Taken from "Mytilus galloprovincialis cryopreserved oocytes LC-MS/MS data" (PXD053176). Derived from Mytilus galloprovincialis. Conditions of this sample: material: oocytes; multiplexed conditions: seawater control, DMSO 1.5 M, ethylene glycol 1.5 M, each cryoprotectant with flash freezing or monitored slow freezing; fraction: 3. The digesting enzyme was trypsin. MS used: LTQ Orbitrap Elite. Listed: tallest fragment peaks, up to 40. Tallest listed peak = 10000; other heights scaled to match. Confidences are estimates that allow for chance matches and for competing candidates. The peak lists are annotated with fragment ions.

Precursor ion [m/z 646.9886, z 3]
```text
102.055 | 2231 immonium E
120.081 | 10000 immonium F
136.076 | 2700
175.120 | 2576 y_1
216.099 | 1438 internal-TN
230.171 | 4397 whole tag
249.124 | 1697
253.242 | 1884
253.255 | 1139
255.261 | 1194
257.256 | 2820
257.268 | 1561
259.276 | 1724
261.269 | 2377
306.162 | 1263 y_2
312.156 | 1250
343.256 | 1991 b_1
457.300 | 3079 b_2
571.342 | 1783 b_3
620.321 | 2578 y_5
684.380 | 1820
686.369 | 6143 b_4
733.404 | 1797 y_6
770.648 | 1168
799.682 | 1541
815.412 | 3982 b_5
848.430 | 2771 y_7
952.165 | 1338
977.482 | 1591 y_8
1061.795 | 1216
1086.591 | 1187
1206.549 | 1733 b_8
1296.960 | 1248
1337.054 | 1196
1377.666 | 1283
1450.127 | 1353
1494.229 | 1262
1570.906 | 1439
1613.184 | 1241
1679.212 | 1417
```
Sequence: [TMT6plex]-INNDEFEDLTNVMR
Assignment confidence: near certain
Molecular formula: C79[13C]4H132N21[15N]O29S
Cleavages seen: 11 of 13
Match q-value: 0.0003
Observed mass: 1937.944 Da
Stretches of unproven order: T10-V12